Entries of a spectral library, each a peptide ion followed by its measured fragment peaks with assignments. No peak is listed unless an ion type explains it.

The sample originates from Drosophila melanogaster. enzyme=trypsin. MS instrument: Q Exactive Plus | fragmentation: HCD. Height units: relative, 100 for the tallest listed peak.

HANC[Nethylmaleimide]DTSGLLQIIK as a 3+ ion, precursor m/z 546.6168
(614.424 100) (y(5))|(784.530 84) (y(7))|(147.113 73) (y(1))|(129.103 63) (y(1)-H2O)|(666.232 58) (b(5))|
(871.563 46) (y(8))|(911.332 37) (b(8))|(501.340 34) (y(4))|(130.087 33) (y(1)-NH3)|(484.313 32) (y(4)-NH3)|
(418.653 31) (b(7)-H2O^2)|(551.204 31) (b(4))|(355.234 30) (internal-LLQ)|(260.197 30) (y(2))|(447.165 29) (b(8)-H2O^2)
ID confidence: 0.99

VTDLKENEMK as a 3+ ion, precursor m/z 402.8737
(86.097 100) (Imm-L/I)|(554.272 87) (y(9)^2)|(129.103 64) (y(1)-H2O)|(446.234 53) (y(7)^2)|(503.748 38) (y(8)^2)|
(173.129 31) (a(2))|(147.113 26) (y(1))|(201.124 25) (b(2))|(278.153 25) (y(2))|(84.082 24) (Imm-K-NH3)|
(650.281 22) (y(5))|(778.377 21) (y(6))|(217.082 16) (internal-TD)|(389.692 15) (y(6)^2)|(130.087 14) (y(1)-NH3)|
(891.461 10) (y(7))|(104.053 10) (Imm-M)|(545.267 9) (y(9)-H2O^2)|(521.240 7) (y(4))|(189.087 6) (internal-TD-CO)|
(242.186 6) (internal-LK)|(632.270 6) (y(5)-H2O)
ID confidence: 0.99

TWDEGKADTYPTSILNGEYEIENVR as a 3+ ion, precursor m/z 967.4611
(1222.571 100) (y(10))|(1167.496 78) (b(10))|(1108.529 75) (y(9))|(922.464 65) (y(7))|(1335.656 64) (y(11))|
(759.401 30) (y(6))|(517.274 29) (y(4))|(717.814 28) (b(13)-H2O^2)|(630.358 28) (y(5))|(288.135 26) (b(2))|
(260.140 21) (a(2))|(1318.634 21) (y(11)-NH3)|(867.440 20) (y(15)^2)|(1051.509 20) (y(8))|(388.230 19) (y(3))|
(1205.548 17) (y(10)-NH3)|(1149.485 17) (b(10)-H2O)|(774.860 15) (b(14)-H2O^2 isotope)|(774.354 14) (b(14)-H2O^2)|(1004.432 13) (b(9))|
(1452.632 12) (b(13))
ID confidence: 0.99

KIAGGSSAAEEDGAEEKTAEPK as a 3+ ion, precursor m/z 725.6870
(967.437 100) (y(20)^2)|(244.166 89) (y(2))|(966.447 36) (b(20)^2)|(720.014 33) (parent-NH3^3)|(1023.978 29) (y(21)^2)|
(530.270 28) (y(10)^2)|(931.916 23) (y(19)^2)|(872.448 17) (b(10))|(743.405 15) (b(9))|(1059.531 15) (y(10))|
(719.682 15) (parent-H2O^3)|(1116.517 15) (b(12))|(1174.558 15) (y(11))|(931.474 14) (y(8))|(242.186 13) (b(2))|
(802.431 13) (y(7))|(958.434 11) (y(20)-H2O^2)|(1503.673 11) (y(14))|(226.155 11) (y(2)-H2O)|(587.781 11) (y(11)^2)|
(545.293 10) (y(5))|(673.386 10) (y(6))|(1303.603 10) (y(12))|(672.371 8) (b(8))|(1002.506 8) (y(9))|
(903.408 8) (y(18)^2)|(1001.489 8) (b(11))|(313.224 8) (b(3))|(652.305 7) (y(12)^2)|(355.198 7) (y(3)-H2O)|
(1432.648 7) (y(13))|(1244.576 6) (b(14))|(1502.658 6) (b(16))|(1173.539 6) (b(13))
ID confidence: 0.99

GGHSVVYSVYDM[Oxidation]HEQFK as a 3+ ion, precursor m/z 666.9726
(252.109 100) (b(3))|(147.113 100) (y(1))|(1113.468 97) (y(8))|(225.099 93) (internal-HS)|(537.278 82) (b(6))|
(769.363 79) (b(8)-H2O)|(645.641 76) (parent-CH4SO^3)|(787.374 72) (b(8))|(420.200 66) (b(5)-H2O)|(628.958 65) (y(15)^3)|
(950.406 62) (y(7))|(339.142 62) (b(4))|(1049.469 62) (y(8)-CH4SO)|(660.971 58) (parent-H2O^3)|(874.404 55) (y(14)^2)|
(868.434 52) (b(9)-H2O)|(438.210 52) (b(5))|(781.353 49) (y(12)^2)|(234.099 49) (b(3)-H2O)|(557.239 49) (y(8)^2)|
(294.182 48) (y(2))|(551.285 46) (y(4))|(688.344 43) (y(5))
ID confidence: 0.99